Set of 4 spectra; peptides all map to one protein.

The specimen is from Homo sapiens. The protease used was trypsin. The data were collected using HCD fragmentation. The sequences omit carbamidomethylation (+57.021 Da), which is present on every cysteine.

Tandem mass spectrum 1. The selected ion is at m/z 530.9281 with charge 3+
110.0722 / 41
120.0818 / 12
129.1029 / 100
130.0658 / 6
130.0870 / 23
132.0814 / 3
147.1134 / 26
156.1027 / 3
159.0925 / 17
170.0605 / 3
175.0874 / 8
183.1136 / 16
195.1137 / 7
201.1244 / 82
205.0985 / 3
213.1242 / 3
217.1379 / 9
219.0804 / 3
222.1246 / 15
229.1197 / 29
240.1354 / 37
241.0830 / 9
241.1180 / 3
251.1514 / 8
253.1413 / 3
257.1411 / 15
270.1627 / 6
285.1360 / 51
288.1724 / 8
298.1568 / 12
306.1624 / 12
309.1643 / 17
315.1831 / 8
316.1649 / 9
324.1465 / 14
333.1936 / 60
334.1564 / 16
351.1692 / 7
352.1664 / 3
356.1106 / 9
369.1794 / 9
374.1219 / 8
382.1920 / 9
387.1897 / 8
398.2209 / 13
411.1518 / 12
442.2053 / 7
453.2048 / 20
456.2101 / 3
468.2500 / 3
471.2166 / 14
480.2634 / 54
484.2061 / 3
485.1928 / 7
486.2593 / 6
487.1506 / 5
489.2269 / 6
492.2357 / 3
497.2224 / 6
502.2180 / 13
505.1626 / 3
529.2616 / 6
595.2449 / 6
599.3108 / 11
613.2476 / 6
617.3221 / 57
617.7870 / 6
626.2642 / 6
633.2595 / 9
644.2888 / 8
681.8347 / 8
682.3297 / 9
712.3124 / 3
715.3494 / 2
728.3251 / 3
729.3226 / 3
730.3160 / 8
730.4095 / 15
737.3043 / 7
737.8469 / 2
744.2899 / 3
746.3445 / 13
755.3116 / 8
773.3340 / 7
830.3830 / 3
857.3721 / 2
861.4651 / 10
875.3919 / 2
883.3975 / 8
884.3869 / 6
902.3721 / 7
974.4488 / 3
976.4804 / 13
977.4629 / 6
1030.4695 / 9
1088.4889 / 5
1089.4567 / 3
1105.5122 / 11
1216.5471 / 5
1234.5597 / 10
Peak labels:
| m/z | ion |
|---|---|
| 110.0722 | immonium H |
| 120.0818 | immonium F |
| 129.1029 | y1-18 |
| 130.0870 | y1-17 |
| 147.1134 | y1 |
| 159.0925 | immonium W |
| 201.1244 | a2 |
| 229.1197 | b2 |
| 251.1514 | internal IH |
| 257.1411 | internal HF-28 |
| 285.1360 | internal HF |
| 306.1624 | internal FW-28 |
| 309.1643 | y4(2+) |
| 315.1831 | y2-18 |
| 316.1649 | y2-17 |
| 333.1936 | y2 |
| 334.1564 | internal FW |
| 356.1106 | internal EED-18 |
| 369.1794 | internal EKE-18 |
| 374.1219 | internal EED |
| 382.1920 | internal MIH |
| 387.1897 | internal EKE |
| 398.2209 | internal IHF |
| 468.2500 | b4-18 |
| 471.2166 | internal HFW |
| 480.2634 | y3 |
| 486.2593 | b4 |
| 497.2224 | internal DMIH |
| 502.2180 | internal KEED |
| 505.1626 | internal EEDM |
| 529.2616 | internal MIHF |
| 599.3108 | y4-18 |
| 617.3221 | y4 |
| 617.7870 | y9(2+) |
| 681.8347 | y10(2+) |
| 712.3124 | b6-18 |
| 730.3160 | b6 |
| 730.4095 | y5 |
| 737.8469 | y11-17(2+) |
| 746.3445 | y11(2+) |
| 974.4488 | b8 |
| 976.4804 | y7 |
| 1088.4889 | y8-17 |
| 1105.5122 | y8 |
| 1216.5471 | y9-18 |
| 1234.5597 | y9 |
Possible sequences: {"VEKEEDMIHFWK": "99%"}

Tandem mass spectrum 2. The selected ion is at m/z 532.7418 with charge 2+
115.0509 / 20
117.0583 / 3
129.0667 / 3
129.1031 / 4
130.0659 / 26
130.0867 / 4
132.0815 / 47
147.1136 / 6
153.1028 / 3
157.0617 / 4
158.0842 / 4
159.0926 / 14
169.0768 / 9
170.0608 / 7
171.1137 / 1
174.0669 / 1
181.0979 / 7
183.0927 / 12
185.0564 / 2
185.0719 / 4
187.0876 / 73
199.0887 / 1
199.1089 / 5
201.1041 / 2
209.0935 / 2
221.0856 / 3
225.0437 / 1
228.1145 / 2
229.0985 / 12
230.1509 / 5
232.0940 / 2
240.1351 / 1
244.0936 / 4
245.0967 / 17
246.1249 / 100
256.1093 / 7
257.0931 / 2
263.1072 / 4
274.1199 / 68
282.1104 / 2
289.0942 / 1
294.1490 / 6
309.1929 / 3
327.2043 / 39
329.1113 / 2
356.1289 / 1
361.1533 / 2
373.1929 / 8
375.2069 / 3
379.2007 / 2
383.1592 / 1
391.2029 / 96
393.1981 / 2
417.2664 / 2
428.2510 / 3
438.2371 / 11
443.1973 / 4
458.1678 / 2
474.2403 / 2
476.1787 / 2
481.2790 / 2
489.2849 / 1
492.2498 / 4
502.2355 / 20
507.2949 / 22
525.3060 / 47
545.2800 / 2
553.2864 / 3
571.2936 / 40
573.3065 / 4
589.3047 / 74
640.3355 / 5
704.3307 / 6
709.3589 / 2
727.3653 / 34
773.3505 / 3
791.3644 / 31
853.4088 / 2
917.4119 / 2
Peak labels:
| m/z | ion |
|---|---|
| 129.1031 | y1-18 |
| 130.0867 | y1-17 |
| 147.1136 | y1 |
| 159.0926 | immonium W |
| 171.1137 | internal PT-28 |
| 181.0979 | internal PT-18 |
| 199.1089 | internal PT |
| 230.1509 | y2-64 |
| 245.0967 | internal PM[Oxidation] |
| 246.1249 | a2 |
| 256.1093 | b2-18 |
| 274.1199 | b2 |
| 294.1490 | y2 |
| 327.2043 | y3-64 |
| 361.1533 | b3 |
| 373.1929 | y3-18 |
| 391.2029 | y3 |
| 428.2510 | y4-64 |
| 443.1973 | internal PTPM[Oxidation] |
| 458.1678 | b4-18 |
| 474.2403 | y4-18 |
| 476.1787 | b4 |
| 492.2498 | y4 |
| 525.3060 | y5-64 |
| 571.2936 | y5-18 |
| 589.3047 | y5 |
| 640.3355 | y6-64 |
| 704.3307 | y6 |
| 727.3653 | y7-64 |
| 773.3505 | y7-18 |
| 791.3644 | y7 |
Possible sequences: {"SWSDPTPM[Oxidation]K": "99%"}

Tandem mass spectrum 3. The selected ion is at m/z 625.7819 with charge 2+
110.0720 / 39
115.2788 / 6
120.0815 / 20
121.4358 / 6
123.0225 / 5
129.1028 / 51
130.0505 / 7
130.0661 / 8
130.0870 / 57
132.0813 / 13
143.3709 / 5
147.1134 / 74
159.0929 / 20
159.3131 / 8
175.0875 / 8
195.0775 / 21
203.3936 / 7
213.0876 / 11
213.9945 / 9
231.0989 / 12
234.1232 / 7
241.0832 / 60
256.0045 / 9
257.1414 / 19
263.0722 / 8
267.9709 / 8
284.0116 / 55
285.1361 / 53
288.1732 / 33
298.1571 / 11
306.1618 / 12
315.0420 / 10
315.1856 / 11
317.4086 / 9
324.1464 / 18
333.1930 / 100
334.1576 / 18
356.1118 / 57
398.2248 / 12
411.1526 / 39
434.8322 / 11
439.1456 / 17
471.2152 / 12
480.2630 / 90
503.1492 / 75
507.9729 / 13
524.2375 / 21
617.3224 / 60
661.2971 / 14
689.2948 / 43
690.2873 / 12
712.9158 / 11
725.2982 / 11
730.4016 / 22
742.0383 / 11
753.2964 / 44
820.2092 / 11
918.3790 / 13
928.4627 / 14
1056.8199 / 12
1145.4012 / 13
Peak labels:
| m/z | ion |
|---|---|
| 110.0720 | immonium H |
| 120.0815 | immonium F |
| 129.1028 | y1-18 |
| 130.0870 | y1-17 |
| 147.1134 | y1 |
| 159.0929 | immonium W |
| 231.0989 | a2 |
| 241.0832 | b2-18 |
| 257.1414 | internal HF-28 |
| 263.0722 | internal DM[Oxidation] |
| 285.1361 | internal HF |
| 306.1618 | internal FW-28 |
| 315.1856 | y2-18 |
| 333.1930 | y2 |
| 334.1576 | internal FW |
| 356.1118 | b3-18 |
| 471.2152 | internal HFW |
| 480.2630 | y3 |
| 503.1492 | b4-18 |
| 617.3224 | y4 |
| 730.4016 | y5 |
| 753.2964 | b6-18 |
| 918.3790 | b7 |
Possible sequences: {"EEDM[Oxidation]IHFWK": "99%"}

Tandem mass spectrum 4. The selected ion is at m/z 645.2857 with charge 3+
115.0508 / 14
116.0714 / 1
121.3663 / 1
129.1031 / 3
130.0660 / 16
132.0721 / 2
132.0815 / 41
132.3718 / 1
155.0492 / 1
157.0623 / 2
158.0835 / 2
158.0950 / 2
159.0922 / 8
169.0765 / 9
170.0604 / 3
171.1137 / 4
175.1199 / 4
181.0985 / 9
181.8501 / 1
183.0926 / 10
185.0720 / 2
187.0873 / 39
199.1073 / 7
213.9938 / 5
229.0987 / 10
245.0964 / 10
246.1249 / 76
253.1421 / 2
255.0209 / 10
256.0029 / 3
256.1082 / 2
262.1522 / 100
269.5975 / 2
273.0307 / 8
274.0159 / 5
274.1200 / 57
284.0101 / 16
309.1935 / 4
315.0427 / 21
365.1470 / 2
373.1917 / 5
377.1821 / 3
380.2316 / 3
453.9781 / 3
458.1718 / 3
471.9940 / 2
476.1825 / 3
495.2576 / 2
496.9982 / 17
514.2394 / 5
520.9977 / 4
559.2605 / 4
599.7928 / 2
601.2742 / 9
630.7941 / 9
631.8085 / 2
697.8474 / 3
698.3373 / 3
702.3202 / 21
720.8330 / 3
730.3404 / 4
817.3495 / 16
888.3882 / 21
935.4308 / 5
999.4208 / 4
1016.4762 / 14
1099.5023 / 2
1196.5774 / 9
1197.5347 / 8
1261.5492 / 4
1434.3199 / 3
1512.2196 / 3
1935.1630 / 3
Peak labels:
| m/z | ion |
|---|---|
| 158.0950 | y1-17 |
| 159.0922 | immonium W |
| 171.1137 | internal PT-28 |
| 175.1199 | y1 |
| 181.0985 | internal PT-18 |
| 199.1073 | internal PT |
| 245.0964 | internal PM[Oxidation] |
| 246.1249 | a2 |
| 256.1082 | b2-18 |
| 262.1522 | y2 |
| 274.1200 | b2 |
| 373.1917 | internal PM[Oxidation]K |
| 377.1821 | y3 |
| 458.1718 | b4-18 |
| 476.1825 | b4 |
| 514.2394 | y4 |
| 559.2605 | b10(2+) |
| 601.2742 | y5 |
| 630.7941 | y11(2+) |
| 702.3202 | y6 |
| 720.8330 | y13-18(2+) |
| 817.3495 | y7 |
| 888.3882 | y8 |
| 1016.4762 | y9 |
| 1099.5023 | b10-18 |
| 1196.5774 | y11-64 |
Possible sequences: {"SWSDPTPM[Oxidation]KADTSHDSR": "99%"}

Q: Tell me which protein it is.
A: NMDA receptor synaptonuclear signaling and neuronal migration factor (NSMF, Q6X4W1).

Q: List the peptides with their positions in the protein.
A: SWSDPTPMK (290-298), SWSDPTPMKADTSHDSR (290-306), VEKEEDMIHFWK (431-442), EEDMIHFWK (434-442).

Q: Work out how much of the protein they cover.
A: Covered: 29 of 530 residues = 5%.